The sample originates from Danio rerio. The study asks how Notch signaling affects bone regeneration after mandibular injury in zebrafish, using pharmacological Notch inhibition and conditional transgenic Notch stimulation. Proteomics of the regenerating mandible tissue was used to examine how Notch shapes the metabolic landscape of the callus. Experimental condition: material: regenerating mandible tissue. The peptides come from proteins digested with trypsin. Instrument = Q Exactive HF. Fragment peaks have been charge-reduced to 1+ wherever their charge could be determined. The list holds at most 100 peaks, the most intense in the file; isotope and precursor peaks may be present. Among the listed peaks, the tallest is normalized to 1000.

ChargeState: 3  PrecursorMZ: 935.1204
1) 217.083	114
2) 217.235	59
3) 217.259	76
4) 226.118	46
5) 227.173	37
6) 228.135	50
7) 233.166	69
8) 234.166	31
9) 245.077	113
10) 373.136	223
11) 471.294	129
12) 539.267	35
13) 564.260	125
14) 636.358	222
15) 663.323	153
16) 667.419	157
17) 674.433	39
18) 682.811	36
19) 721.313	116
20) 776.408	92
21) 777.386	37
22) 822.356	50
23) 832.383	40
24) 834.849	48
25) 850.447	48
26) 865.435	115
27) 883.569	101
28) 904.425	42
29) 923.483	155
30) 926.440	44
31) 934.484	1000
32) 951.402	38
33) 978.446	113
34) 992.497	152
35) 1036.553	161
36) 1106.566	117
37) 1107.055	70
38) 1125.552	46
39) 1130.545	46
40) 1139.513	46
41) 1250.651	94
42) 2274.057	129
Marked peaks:
564.26,y4
663.32,y5
776.41,y6
923.48,y7
1036.55,y8
1250.65,y10
834.85,b16^2
721.31,b7-18
Putative IDs:
#1 LC(cam)SSHPGGC(cam)PSTQLADVIFLVQC(cam)TR | 90%
PTMs: carbamidomethylation on C2, carbamidomethylation on C9 and carbamidomethylation on C23 | Calculated monoisotopic mass: 2802.3251 Da | Backbone bonds with an ion: 7 of 24 | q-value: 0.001 | Measured neutral mass: 2802.339 Da | Order not shown by the fragments: L1-A15, Q22-R25